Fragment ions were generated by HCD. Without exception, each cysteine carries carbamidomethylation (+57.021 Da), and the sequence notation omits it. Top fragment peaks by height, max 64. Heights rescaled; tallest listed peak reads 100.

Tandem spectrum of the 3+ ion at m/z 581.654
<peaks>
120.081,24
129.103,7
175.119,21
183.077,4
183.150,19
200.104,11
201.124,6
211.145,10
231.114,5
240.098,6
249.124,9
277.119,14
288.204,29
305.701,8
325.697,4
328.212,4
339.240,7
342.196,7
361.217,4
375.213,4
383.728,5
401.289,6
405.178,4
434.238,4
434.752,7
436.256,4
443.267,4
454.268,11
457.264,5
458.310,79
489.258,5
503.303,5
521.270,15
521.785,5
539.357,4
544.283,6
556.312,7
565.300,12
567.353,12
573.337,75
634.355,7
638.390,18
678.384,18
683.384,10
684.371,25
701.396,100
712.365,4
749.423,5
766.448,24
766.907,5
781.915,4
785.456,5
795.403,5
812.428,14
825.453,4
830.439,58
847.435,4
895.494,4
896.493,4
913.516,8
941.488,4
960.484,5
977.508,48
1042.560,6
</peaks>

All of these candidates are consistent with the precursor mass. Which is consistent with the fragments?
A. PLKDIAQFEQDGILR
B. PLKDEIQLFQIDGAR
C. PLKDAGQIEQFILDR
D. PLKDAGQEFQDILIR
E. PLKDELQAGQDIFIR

Choice A (PLKDIAQFEQDGILR).

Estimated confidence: 99%
Matched peaks: [(120.081, "imm. F"), (175.119, "y1"), (183.150, "a2"), (200.104, "int(AQ)"), (211.145, "b2"), (249.124, "int(FE-CO)"), (277.119, "int(FE)"), (288.204, "y2"), (339.240, "b3"), (342.196, "y6-H2O++"), (375.213, "b7-NH3++"), (383.728, "b7++"), (401.289, "y3"), (405.178, "int(QFE)"), (436.256, "b4-H2O"), (454.268, "b4"), (457.264, "b8++"), (458.310, "y4"), (489.258, "y8++"), (521.785, "b9++"), (539.357, "a5"), (544.283, "y9-H2O++"), (556.312, "y5-NH3"), (567.353, "b5"), (573.337, "y5"), (638.390, "b6"), (683.384, "y6-H2O"), (684.371, "y6-NH3"), (701.396, "y6"), (749.423, "b7-NH3"), (766.448, "b7"), (766.907, "y13++"), (812.428, "y7-H2O"), (830.439, "y7"), (896.493, "b8-NH3"), (913.516, "b8"), (960.484, "y8-NH3"), (977.508, "y8"), (1042.560, "b9")]